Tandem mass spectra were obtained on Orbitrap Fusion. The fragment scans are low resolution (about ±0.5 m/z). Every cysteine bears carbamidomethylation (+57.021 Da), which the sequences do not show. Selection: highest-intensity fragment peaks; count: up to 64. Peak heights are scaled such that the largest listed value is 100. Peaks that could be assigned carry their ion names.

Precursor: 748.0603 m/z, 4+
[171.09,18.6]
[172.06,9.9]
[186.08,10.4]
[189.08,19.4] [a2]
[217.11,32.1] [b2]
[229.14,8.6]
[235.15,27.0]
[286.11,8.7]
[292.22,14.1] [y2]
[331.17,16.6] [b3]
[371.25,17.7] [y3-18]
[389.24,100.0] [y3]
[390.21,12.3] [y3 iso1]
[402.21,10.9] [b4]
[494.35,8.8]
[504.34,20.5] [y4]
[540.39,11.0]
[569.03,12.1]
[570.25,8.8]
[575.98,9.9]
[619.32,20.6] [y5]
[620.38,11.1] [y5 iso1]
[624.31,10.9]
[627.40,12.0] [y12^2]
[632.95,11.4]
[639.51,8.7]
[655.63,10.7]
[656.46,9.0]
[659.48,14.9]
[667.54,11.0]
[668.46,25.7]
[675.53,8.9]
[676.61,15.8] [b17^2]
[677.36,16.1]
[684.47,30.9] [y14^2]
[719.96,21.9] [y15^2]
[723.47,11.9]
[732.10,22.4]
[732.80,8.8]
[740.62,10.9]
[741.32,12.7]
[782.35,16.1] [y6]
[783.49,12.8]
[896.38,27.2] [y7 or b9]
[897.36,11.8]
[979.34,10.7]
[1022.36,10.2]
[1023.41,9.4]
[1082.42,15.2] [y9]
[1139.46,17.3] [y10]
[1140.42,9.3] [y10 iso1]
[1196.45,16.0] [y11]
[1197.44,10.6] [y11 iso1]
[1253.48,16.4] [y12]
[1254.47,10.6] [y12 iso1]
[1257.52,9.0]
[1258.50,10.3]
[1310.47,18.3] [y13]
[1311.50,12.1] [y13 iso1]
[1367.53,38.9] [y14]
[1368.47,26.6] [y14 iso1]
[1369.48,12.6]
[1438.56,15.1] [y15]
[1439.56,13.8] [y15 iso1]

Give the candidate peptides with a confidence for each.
{"TDNAGDQHGGGGGGGGGAGAAGGGGGGENYDDPHK(+8.01)": "very high, 99%"}

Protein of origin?
Heterogeneous nuclear ribonucleoprotein L (HNRNPL, P14866), residues 63 to 97.

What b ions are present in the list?
b2, b3, b4 and b17.

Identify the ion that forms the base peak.
m/z 389.24 is y3: the last 3 residues (PHK), charge 1+.